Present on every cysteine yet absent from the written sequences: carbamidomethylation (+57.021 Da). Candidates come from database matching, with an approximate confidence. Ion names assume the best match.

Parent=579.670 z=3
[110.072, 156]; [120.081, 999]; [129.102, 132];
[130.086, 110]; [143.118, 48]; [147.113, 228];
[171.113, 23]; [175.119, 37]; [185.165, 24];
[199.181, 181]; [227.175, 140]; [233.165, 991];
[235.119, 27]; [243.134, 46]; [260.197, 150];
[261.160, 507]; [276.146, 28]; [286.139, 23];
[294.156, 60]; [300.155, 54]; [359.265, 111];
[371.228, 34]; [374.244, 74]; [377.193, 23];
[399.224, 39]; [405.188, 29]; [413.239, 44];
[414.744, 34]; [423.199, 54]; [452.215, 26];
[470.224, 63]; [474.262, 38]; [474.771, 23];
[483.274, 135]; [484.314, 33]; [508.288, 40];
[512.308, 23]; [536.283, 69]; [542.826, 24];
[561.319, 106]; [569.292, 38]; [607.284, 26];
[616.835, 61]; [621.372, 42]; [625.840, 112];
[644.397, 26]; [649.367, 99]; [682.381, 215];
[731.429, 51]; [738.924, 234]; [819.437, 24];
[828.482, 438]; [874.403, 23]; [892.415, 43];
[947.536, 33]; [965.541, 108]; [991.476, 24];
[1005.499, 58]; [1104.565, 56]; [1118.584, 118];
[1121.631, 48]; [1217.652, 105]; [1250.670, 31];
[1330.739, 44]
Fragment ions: y1 at 147.113; y2 at 260.197; y3 at 359.265; y6 at 644.397; y7 at 731.429; y8 at 828.482; y8^2+ at 414.744; y9 at 965.541; y9^2+ at 483.274; y11 at 1121.631; y11^2+ at 561.319; y12 at 1250.670; y12^2+ at 625.840; y13^2+ at 682.381; y14^2+ at 738.924; b2 at 261.160; b3 at 374.244; y1-H2O at 129.102; y1-NH3 at 130.086; y9-H2O at 947.536; y12-H2O^2+ at 616.835; a2 at 233.165; internal AV-CO at 143.118; internal AV at 171.113; internal LL-CO at 199.181; internal LL at 227.175; internal HP at 235.119; internal LE at 243.134; internal EGV at 286.139; internal GVH at 294.156; internal LEG at 300.155; internal LEGV at 399.224; internal LLEG at 413.239; internal EGVH at 423.199; internal PSAVD at 470.224; internal PSAVDV at 569.292; imm H at 110.072; imm F at 120.081
ID: FLLLEGVHPSAVDVLK (99%)
PTMs: none
Monoisotopic mass: 1735.9873 Da
Cleavages seen: 11 of 15
Precursor neutral mass: 1735.988 Da
Order taken from the database: F1-L2, G6-V7, A11-D13

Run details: Proteins were digested with trypsin. These spectra were measured on Q Exactive HF.